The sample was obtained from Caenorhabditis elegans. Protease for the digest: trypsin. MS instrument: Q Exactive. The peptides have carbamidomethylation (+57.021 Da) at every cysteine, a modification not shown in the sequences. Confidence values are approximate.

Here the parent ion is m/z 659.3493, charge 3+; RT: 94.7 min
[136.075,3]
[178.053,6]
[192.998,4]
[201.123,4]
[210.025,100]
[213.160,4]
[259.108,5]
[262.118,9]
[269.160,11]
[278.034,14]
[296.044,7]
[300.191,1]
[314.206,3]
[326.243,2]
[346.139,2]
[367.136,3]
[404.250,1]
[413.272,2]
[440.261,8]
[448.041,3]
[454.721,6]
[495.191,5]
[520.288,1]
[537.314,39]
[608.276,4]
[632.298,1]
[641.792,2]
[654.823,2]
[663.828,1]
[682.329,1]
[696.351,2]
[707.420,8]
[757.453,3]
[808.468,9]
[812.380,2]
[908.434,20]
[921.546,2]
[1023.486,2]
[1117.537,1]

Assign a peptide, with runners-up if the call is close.
1. DNHQLGKFDLTGLPPAPR: firm

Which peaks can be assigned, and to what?
- 440.261: y4+
- 537.314: y5+
- 269.160: y5++
- 707.420: y7+
- 808.468: y8+
- 921.546: y9+
- 367.136: b3+
- 495.191: b4+
- 608.276: b5+
- 663.828: b12++
- 520.288: y5-NH3+
- 654.823: b12-H2O++

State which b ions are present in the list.
b3, b4, b5 and b12.

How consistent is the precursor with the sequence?
-0.8 ppm, based on a calculated m/z of 659.3498.

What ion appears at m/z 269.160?
Identity of m/z 269.160: y5++ - the last 5 residues (PPAPR), charge 2+.

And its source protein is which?
Heat shock 70 kDa protein C (hsp-3, P27420), residues 480 to 497.